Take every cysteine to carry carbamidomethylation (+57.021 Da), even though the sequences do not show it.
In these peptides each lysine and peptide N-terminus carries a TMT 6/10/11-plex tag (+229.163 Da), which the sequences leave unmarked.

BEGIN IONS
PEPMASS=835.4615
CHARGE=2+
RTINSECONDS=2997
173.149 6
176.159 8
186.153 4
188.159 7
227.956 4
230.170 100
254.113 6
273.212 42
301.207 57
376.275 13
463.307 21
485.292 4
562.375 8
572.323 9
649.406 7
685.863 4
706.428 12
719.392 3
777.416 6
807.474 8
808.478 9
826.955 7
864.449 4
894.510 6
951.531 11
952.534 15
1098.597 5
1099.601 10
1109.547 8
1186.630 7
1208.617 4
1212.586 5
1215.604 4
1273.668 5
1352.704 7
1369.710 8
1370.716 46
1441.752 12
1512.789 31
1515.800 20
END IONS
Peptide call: APSSFGSTGSVSK
Match probability: 99%
Also possible: none
Modified residues: only the fixed ones
Formula: C67[13C]8H122N16[15N]2O24
Precursor mass error: -0.2 ppm
Bond coverage: 11 of 12
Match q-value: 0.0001
Organism: Drosophila melanogaster
Marked peaks: y1 at 376.275, y2 at 463.307, y3 at 562.375, y4 at 649.406, y5 at 706.428, y6 at 807.474, y7 at 894.510, y8 at 951.531, y9 at 1098.597, y12 at 1369.710, b1 at 301.207, b3 at 485.292, b4 at 572.323, b5 at 719.392, a1 at 273.212, p-NH3²⁺ at 826.955, tag ion at 230.170

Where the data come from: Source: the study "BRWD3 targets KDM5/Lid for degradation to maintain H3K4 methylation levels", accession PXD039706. Sample species: Drosophila melanogaster. Sample conditions: material: embryos; time: 18-24 h after egg laying; extract: anti-HA immunoprecipitation; mixed conditions: BRWD3-HA IP and Oregon-R control IP, 3 replicates each. enzyme=trypsin. These are HCD spectra acquired on Orbitrap Fusion.